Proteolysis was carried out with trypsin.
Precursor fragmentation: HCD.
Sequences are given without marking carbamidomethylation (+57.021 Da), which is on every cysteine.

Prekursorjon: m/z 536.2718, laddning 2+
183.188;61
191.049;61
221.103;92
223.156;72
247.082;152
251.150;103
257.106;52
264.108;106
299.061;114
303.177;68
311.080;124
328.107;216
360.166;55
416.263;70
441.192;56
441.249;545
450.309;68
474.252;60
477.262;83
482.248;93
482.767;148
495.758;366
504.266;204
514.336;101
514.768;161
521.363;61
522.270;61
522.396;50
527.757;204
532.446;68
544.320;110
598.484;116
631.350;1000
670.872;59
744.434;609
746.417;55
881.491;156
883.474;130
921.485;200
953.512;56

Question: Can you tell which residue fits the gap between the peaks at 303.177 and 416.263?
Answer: gap=113.086; residue=leucine or isoleucine (L/I); residue mass=113.084

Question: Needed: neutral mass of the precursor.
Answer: The value is 1070.529 Da, the product of (m/z − 1.00728) and 2.

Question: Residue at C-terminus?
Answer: Arginine, R.

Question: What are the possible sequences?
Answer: [+43.0058]-M[+15.9949]HLSQIQR [near certain, 99%]

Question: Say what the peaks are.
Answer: b1 (191.049); HL-CO internal (223.156); HL internal (251.150); b2-CH4SO (264.108); y2 (303.177); b2 (328.107); y3 (416.263); b3 (441.192); y7 2+ (441.249); prec-NH3 2+ (527.757); y4 (544.320); y5 (631.350); y6 (744.434); y7 (881.491)

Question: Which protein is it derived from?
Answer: Eukaryotic translation initiation factor 3 subunit A (EIF3A, Q14152), residues 203 to 210.

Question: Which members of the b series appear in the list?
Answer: b1, b2 and b3.